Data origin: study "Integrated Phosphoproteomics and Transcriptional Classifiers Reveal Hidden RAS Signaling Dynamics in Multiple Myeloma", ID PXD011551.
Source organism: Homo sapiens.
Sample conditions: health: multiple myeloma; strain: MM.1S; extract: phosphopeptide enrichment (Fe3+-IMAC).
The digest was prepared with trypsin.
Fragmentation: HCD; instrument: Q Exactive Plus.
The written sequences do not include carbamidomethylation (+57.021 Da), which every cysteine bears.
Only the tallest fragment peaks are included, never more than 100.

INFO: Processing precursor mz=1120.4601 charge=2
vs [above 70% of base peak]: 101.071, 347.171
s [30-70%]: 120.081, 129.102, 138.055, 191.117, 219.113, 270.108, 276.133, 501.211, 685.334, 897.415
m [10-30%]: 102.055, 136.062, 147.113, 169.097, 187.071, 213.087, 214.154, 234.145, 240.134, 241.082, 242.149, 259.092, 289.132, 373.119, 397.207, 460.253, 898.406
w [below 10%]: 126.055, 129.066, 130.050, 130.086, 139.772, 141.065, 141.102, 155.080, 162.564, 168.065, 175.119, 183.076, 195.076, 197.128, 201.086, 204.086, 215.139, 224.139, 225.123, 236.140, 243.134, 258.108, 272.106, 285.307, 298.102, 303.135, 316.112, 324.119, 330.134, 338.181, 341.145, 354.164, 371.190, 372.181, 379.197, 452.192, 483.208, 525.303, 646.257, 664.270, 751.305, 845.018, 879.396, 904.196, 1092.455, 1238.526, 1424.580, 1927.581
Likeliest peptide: AFQLEEGEET[+79.9663]EPDCKYSK
P(correct): 99%
Also possible: -
Modifications: phosphorylation on T10; Formula: C92H139N22O39PS; Error: +1.3 ppm; Share of listed intensity explained: 58%; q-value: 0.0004; Measured neutral mass: 2238.906 Da; Residues the ladder does not order: A1-F2, E5-E11, P12-D13
Peak annotations: Q immonium at 101.07, b3 at 347.17, y1-H2O at 129.10, a2 at 191.12, b2 at 219.11, F immonium at 120.08, y7 at 897.42, y5 at 685.33, int(PDCK) at 501.21, y2 at 234.15, y3 at 397.21, E immonium at 102.06, int(PDC) at 373.12, y1 at 147.11, b4 at 460.25, y1-NH3 at 130.09, int(EEG-H2O) at 298.10, int(EEG) at 316.11, y4 at 525.30, y10-H3PO4 at 1238.53, int(PDCKYS) at 751.31, int(QLE) at 371.19, y3-H2O at 379.20, y7-H2O at 879.40, int(CKY) at 452.19